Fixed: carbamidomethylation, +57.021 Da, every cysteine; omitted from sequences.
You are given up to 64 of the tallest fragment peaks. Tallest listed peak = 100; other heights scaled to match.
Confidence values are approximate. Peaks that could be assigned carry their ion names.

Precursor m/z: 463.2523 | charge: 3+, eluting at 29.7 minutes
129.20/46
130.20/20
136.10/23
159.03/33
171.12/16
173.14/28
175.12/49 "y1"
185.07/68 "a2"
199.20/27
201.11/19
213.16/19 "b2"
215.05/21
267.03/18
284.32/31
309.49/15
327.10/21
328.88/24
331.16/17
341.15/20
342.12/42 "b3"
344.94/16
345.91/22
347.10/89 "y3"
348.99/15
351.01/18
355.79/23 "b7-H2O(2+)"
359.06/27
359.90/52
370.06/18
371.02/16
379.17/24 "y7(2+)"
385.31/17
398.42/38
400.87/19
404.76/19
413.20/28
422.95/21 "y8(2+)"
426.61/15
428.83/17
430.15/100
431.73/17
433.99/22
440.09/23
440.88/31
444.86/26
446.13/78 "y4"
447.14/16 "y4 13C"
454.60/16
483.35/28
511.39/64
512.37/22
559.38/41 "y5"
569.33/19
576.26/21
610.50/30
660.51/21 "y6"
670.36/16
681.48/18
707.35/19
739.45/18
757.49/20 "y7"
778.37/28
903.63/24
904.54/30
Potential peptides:
1) IVEDSSPTLVTAR (0.99)
Mods: none; Molecular formula: C59H102N16O22; Precursor mass error: -0.3 ppm; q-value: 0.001; Measured neutral mass: 1386.735 Da

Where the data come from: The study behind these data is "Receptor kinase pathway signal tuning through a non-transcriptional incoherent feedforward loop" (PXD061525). Species: Arabidopsis thaliana. The proteins underwent trypsin digestion. Acquired on Orbitrap Fusion. Fragments were measured at unit resolution, so match them within 0.5 m/z.